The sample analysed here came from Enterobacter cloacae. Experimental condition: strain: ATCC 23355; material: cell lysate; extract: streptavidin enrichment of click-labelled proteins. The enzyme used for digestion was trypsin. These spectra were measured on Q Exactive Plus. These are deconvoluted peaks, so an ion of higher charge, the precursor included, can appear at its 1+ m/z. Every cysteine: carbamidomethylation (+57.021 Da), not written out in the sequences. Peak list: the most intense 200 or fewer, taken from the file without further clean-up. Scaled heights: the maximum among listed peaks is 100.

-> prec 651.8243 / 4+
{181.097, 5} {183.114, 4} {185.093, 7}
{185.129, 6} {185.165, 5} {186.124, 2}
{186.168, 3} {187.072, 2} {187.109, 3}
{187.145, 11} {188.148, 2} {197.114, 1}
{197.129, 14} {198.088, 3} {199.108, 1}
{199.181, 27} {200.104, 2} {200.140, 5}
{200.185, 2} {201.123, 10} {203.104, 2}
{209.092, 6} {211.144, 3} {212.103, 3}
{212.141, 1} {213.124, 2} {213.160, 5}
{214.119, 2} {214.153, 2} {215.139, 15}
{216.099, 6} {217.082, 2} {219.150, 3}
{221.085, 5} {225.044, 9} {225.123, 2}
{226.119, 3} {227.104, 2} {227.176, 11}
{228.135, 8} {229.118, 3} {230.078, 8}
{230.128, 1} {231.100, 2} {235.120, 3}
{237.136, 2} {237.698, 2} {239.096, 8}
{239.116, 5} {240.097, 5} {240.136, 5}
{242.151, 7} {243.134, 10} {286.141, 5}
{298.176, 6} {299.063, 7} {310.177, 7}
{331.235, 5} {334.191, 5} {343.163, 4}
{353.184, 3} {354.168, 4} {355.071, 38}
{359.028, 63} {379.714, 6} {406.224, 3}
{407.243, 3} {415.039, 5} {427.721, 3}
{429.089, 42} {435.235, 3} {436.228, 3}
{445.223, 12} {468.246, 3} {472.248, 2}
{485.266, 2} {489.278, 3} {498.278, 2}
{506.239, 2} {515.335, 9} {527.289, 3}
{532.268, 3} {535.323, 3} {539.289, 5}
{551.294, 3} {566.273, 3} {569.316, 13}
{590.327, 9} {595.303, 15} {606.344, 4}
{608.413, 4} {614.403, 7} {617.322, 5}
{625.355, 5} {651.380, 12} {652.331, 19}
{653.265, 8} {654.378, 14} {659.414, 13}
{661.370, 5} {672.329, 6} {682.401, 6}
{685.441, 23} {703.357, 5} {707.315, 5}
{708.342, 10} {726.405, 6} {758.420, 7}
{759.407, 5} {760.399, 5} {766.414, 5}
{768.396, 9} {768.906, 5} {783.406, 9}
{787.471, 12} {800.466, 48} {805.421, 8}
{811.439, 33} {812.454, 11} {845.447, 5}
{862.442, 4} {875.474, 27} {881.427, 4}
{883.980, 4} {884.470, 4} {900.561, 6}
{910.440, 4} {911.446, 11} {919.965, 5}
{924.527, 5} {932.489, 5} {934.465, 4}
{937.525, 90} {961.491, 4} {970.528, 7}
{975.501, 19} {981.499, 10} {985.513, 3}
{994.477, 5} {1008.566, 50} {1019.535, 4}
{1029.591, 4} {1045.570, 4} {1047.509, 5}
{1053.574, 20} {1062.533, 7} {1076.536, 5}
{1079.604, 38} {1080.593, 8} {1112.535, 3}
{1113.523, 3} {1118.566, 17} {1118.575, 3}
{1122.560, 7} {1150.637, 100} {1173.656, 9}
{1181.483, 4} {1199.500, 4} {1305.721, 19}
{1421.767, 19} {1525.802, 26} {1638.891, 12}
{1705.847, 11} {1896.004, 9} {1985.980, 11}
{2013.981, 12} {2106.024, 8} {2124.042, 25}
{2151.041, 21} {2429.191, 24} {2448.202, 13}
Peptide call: [Formyl]-GVTPVHFDSTNDGVAAAHDAVNLLR
Confidence in the match: tentative, 60%
Alternatives: GVT[Formyl]PVHFDSTNDGVAAAHDAVNLLR (doubtful, 15%)
Identified fragments, assuming the first:
y4	515.34
y5 +V	614.40
y6 +A	685.44
y7 +D	800.47
y8 +H	937.53
y9 +A	1008.57
y10 +A	1079.60
y11 +A	1150.64
y12 2+ +V	625.36
y14 +DG	1421.77
y15 2+ +N	768.40
y17 2+ +ST	862.44
y18 2+ +D	919.97
y19 +F	1985.98
y20 3+ +H	708.34
b2 +[Formyl]-GV	185.09
b3 +T	286.14
b8	881.43
y15-H2O 2+	759.41
y17-H2O	1705.85
y18-NH3 2+	911.45
y20-NH3	2106.02
int. AAA	214.12
int. GVA	228.14
int. VAA	242.15
int. VTP	298.18
int. PVH	334.19
int. DGVA	343.16
int. TPVH	435.24